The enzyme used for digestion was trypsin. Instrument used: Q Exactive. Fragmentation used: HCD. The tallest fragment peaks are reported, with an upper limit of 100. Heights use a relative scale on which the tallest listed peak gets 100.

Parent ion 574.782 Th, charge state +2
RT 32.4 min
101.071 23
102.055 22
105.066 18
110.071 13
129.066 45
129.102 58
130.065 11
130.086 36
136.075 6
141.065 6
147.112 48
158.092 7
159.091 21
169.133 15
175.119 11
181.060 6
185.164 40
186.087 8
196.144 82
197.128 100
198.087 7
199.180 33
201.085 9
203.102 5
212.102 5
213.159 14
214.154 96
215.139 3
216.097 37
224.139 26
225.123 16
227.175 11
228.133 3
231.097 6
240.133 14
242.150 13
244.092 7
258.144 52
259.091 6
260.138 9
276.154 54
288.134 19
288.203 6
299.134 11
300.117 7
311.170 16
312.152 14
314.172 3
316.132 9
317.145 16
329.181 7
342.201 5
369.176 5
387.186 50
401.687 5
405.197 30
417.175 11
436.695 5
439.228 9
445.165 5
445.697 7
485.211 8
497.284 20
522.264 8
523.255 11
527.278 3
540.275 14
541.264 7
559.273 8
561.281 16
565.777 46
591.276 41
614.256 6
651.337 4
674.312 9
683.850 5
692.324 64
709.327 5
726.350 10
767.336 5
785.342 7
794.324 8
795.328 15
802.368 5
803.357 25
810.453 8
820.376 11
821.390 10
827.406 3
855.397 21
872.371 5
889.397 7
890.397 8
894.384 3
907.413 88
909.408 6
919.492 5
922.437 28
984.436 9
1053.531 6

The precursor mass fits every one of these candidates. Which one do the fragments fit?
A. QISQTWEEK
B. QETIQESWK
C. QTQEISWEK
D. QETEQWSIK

Candidate A.

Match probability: 99%
Explained peaks: {"a1": 101.07, "immonium E": 102.06, "y1-H2O": 129.10, "y1-NH3": 130.09, "y1": 147.11, "immonium W": 159.09, "int(SQ-H2O)": 198.09, "a2": 214.15, "int(SQ)": 216.10, "b2-H2O": 224.14, "b2-NH3": 225.12, "int(EE-CO)": 231.10, "b2": 242.15, "y2-H2O": 258.14, "int(EE)": 259.09, "int(TW-CO)": 260.14, "y2": 276.15, "int(TW)": 288.13, "int(SQT-H2O)": 299.13, "b3-H2O": 311.17, "b3-NH3": 312.15, "int(SQT)": 317.15, "b3": 329.18, "y3-H2O": 387.19, "y6-H2O++": 401.69, "y3": 405.20, "int(TWE)": 417.18, "b4-H2O": 439.23, "y7-NH3++": 445.70, "b5-H2O": 540.28, "b5-NH3": 541.26, "p-H2O++": 565.78, "y4": 591.28, "y5-H2O": 674.31, "y5": 692.32, "b6-H2O": 726.35, "y6-H2O": 802.37, "y6-NH3": 803.36, "y6": 820.38, "b7-H2O": 855.40, "y7-H2O": 889.40, "y7": 907.41, "b8-H2O": 984.44}